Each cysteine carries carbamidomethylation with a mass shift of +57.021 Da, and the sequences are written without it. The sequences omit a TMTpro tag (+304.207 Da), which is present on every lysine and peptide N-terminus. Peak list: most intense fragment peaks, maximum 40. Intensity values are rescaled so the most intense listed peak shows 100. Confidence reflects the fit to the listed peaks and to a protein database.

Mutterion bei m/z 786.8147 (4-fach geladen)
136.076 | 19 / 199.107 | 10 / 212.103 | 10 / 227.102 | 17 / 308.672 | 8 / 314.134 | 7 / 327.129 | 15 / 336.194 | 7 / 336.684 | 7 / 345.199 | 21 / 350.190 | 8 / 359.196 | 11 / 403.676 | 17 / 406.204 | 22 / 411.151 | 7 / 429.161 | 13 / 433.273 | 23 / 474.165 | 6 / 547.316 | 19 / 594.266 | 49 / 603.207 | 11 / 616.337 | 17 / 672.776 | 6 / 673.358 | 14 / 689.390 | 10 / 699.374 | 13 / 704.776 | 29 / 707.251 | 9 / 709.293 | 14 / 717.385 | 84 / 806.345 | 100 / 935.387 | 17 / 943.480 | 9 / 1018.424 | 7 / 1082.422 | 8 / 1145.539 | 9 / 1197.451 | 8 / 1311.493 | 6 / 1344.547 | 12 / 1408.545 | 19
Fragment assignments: y4 (406.204), y6 +GM (594.266), y7 +D (709.293), y8 +P (806.345), y8²⁺ (403.676), y9 +E (935.387), y10 +M(ox) (1082.422), y11 +D (1197.451), y12 +N (1311.493), y13 +P (1408.545), y13²⁺ (704.776), b1 +Q (433.273), b2 +N (547.316), y10-CH4SO (1018.424), y13-CH4SO (1344.547), y13-CH4SO²⁺ (672.776), b3-H3PO4 (616.337), b4-H3PO4 (717.385), b6-H3PO4 (943.480), b8-H3PO4 (1145.539), internal TP (199.107), internal PN (212.103), internal PE (227.102), internal PES (314.134), internal PND (327.129), internal PESD (429.161), internal PNDM(ox) (474.165), internal PNDM(ox)E (603.207), internal PESDYD (707.251), immonium Y (136.076)
Interpretation: QNS(ph)TPESDYDNTPNDM(ox)EPDGMGSSR
Reliability: probable
Could also be: QNST(ph)PESDYDNTPNDM(ox)EPDGMGSSR (outside chance)
The fragments leave the site open.
Modifications: phosphorylation on S3 and oxidation on M16; Molecular formula: C115[13C]7H188N33[15N]2O56PS2; Calculated mass: 3143.2294 Da; Share of listed intensity explained: 85%; Backbone bonds with an ion: 11 of 24; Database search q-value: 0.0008; Species: Homo sapiens; Precursor neutral mass: 3143.230 Da; Order not fixed by the main ion series: S3-T12, G20-M21, G22-R25

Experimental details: Material from Homo sapiens was analysed. Recorded for this sample: run type: fraction series; extract: Fe-NTA phosphopeptide enrichment; fraction: 5. Proteins were subjected to digestion with trypsin. The peptide ions were fragmented by HCD; the mass spectrometer was Orbitrap Ascend.